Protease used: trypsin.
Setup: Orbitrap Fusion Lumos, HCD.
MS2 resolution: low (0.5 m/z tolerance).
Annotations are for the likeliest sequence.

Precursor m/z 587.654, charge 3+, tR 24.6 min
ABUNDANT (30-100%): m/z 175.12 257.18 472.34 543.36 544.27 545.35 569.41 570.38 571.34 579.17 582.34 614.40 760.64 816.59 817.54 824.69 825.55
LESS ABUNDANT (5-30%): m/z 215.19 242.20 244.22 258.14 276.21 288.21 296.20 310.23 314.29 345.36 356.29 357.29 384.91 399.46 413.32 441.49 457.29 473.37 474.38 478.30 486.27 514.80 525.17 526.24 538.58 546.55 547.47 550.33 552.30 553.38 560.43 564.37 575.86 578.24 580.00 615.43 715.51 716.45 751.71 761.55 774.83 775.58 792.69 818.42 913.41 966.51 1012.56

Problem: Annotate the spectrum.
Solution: y2 276.21; y4 472.34; y5 543.36; y6 614.40; y7 715.51; y8 816.59; y11 2+ 582.34; y14 2+ 760.64; y15 2+ 824.69; y15 3+ 550.33; b2 242.20; b9-H2O 2+ 514.80; y6 isotope 615.43

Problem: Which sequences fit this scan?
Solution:
1. IKDKLEAM(+15.99)TTAAPVEK (confidence 0.99)

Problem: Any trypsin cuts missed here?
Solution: Number missed: 2, directly after K2 and K4.

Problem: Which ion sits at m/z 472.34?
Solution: m/z 472.34 represents y4, namely the last 4 residues (PVEK), charge 1+.

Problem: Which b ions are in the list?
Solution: b2.